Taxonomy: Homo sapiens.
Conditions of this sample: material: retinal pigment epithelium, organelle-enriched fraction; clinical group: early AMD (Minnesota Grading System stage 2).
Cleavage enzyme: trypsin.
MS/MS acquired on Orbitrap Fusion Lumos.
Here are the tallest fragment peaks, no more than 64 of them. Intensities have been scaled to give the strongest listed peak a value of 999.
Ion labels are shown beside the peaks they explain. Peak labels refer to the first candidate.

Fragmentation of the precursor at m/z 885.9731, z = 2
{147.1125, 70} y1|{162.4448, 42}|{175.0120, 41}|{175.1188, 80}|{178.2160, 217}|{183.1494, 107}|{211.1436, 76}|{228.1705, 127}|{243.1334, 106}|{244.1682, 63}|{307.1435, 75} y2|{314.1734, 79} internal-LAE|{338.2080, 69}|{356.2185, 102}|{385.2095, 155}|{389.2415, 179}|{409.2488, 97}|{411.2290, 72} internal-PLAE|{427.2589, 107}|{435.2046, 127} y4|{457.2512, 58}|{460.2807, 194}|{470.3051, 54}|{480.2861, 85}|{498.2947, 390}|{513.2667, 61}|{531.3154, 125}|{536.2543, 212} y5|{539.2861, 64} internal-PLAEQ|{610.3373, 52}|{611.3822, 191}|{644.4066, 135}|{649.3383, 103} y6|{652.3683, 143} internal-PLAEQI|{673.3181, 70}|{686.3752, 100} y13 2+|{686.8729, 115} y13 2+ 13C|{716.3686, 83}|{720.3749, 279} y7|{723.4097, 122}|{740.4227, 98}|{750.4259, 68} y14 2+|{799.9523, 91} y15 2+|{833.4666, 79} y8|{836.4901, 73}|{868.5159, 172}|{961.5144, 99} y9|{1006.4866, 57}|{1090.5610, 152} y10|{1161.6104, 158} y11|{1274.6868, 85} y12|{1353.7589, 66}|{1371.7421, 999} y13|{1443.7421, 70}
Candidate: GDVKPLAEQIAITAGC[Carbamidomethyl]K
Probability: 0.99
PTMs: carbamidomethylation on C16 | Chemical formula: C76H131N21O25S | Intensity explained: 46% | Protein's organism: Homo sapiens